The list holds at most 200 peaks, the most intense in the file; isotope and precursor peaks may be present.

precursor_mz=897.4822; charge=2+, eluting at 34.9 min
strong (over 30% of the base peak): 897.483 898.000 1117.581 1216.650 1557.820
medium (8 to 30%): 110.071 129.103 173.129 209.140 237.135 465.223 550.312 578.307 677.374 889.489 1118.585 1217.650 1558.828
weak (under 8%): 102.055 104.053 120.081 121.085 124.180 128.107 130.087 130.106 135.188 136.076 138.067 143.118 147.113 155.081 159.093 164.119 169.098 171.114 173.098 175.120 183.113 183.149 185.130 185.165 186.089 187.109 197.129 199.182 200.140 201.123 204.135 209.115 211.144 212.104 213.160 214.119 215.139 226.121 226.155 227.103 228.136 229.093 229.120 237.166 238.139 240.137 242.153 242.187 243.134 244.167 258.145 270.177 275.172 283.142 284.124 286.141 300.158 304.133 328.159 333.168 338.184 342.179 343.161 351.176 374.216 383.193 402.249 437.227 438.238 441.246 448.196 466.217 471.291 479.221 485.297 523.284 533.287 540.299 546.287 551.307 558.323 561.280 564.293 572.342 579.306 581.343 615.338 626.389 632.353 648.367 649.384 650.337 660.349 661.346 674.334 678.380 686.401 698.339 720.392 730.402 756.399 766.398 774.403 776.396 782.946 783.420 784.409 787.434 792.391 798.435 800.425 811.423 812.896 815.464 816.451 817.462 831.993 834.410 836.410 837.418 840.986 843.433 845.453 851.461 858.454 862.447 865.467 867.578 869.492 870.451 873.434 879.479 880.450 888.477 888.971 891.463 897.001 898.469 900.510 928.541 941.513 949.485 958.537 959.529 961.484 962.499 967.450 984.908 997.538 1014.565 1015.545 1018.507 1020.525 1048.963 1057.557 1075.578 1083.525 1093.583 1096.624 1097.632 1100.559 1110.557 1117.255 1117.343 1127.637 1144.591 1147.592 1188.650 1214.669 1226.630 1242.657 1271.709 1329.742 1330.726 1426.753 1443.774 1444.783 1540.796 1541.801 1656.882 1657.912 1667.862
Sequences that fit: {"HVNNIVPAIWFEQAR": "99%"}
Modified residues: none
Calculated mass: 1792.9373 Da
Error: +7.0 ppm
Bond coverage: 12 of 14
From protein: Acyl-CoA thioester hydrolase (MMP0567, Q6LZQ7)
Protein positions: 18-32
Species: Methanococcus maripaludis
Neutral mass: 1792.950 Da
Fragment assignments: immonium E = 102.055; immonium H = 110.071; immonium F = 120.081; immonium F M+1 = 121.085; immonium W = 159.093; internal-PA = 169.098; y1 = 175.120; internal-AI = 185.130; internal-IV-28 = 185.165; internal-VP = 197.129; internal-NI-28 = 200.140; a2 = 209.140; internal-IV = 213.160; internal-VN = 214.119; internal-NI = 228.136; internal-NN = 229.093; b2 = 237.135; b2 M+1 = 238.139; b3-18 = 333.168; internal-NNI = 342.179; b3 = 351.176; y3 = 374.216; a4 = 437.227; internal-VNNI = 441.246; b4-17 = 448.196; b4 = 465.223; a5 = 550.312; b5-17 = 561.280; b5 = 578.307; b5 M+1 = 579.306; a6 = 649.384; y5 = 650.337; b6-17 = 660.349; b6 = 677.374; b6 M+1 = 678.380; b13-17^2 = 766.398; y6 = 836.410; y6 M+1 = 837.418; b8 = 845.453; precursor-18^2 = 888.477; precursor-17^2 = 888.971; precursor^2 = 897.483; b9-17 = 941.513; y7 = 949.485; b9 = 958.537; y8 = 1020.525; y9-17 = 1100.559; y9 = 1117.581; y9 M+1 = 1118.585; y10 = 1216.650; y10 M+1 = 1217.650; y11 = 1329.742; y12-17 = 1426.753; y12 = 1443.774; y12 M+1 = 1444.783; y13-17 = 1540.796; y13-17 M+1 = 1541.801; y13 = 1557.820; y13 M+1 = 1558.828; y14 = 1656.882

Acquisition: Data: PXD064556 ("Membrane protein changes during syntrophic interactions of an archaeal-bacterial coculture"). The study's record names Nitratidesulfovibrio vulgaris str. Hildenborough and Methanococcus maripaludis S2. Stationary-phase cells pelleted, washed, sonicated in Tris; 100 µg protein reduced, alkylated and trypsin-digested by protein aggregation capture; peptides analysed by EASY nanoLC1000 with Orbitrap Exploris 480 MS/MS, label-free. Experimental condition: treatment: monoculture; material: whole cells; medium: CCMA medium, anaerobic, 37 °C; time: stationary phase. Enzyme: trypsin. Instrument: Orbitrap Exploris 480, HCD.